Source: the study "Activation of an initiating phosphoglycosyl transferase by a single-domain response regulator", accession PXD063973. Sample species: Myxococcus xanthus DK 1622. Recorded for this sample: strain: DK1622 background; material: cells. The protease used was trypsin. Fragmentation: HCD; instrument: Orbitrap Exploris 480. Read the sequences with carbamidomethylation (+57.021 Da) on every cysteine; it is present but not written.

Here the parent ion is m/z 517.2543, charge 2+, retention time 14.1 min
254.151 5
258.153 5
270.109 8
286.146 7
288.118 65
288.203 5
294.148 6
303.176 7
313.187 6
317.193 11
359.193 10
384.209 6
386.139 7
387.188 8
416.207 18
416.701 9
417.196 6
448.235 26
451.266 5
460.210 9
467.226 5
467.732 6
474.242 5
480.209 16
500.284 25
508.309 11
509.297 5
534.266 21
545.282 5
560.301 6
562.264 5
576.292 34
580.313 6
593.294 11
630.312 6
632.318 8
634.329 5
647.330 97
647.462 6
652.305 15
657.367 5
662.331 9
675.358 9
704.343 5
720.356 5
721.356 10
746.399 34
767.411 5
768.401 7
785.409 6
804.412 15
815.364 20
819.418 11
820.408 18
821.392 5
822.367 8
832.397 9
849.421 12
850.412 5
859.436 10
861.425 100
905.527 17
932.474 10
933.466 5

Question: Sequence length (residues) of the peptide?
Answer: The peptide is 10 residues long.

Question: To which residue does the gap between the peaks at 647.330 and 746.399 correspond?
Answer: The observed gap, 99.069, agrees with the residue mass of valine (V), 99.068.

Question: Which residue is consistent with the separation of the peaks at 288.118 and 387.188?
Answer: The gap equals 99.070 and corresponds to valine (V), which has a residue mass of 99.068.

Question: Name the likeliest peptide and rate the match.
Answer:
#1 TADVAQMAAR: strong, 90%

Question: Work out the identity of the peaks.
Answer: 270.109 = b3-H2O, 288.118 = b3, 317.193 = y3, 359.193 = a4, 387.188 = b4, 448.235 = y4, 576.292 = y5, 647.330 = y6, 746.399 = y7, 861.425 = y8

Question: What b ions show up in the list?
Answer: b3 and b4.